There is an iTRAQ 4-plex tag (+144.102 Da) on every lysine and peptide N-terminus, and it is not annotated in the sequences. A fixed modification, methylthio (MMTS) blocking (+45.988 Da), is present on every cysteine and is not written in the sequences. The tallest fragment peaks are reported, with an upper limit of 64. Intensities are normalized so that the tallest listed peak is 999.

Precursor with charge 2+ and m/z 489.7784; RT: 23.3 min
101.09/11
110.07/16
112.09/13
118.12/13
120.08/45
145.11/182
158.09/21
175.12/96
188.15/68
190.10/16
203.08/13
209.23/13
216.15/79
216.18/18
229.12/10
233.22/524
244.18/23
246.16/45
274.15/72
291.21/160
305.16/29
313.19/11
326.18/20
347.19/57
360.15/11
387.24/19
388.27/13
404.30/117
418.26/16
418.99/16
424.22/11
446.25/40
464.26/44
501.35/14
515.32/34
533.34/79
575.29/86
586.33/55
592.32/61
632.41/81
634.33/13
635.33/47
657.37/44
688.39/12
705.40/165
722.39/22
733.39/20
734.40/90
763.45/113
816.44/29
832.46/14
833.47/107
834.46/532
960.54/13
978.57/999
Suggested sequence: EIQAAFR (confidence 99%)
Precursor mass error: +0.6 ppm
Measured neutral mass: 977.542 Da
Residues whose order the peaks leave open: none
What each peak is: 175.12 is y1 | 464.26 is y4 | 592.32 is y5 | 705.40 is y6 | 274.15 is b1 | 387.24 is b2 | 586.33 is b4 | 657.37 is b5 | 158.09 is y1-NH3 | 305.16 is y2-NH3 | 575.29 is y5-NH3 | 246.16 is a1 | 112.09 is immonium R-NH3 | 120.08 is immonium F | 145.11 is tag ion

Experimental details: Species listed for the study: Triticum aestivum and Triticum turgidum subsp. durum. Sample details: material: wholemeal flour (grain); extract: total extractable protein (50% 1-propanol, Tris-HCl, DTT), tryptic peptides; itraq mix: control cultivar (114, 116) and ATI-silenced line (115, 117). Proteolysis was carried out with trypsin. Spectra were acquired on Q Exactive HF.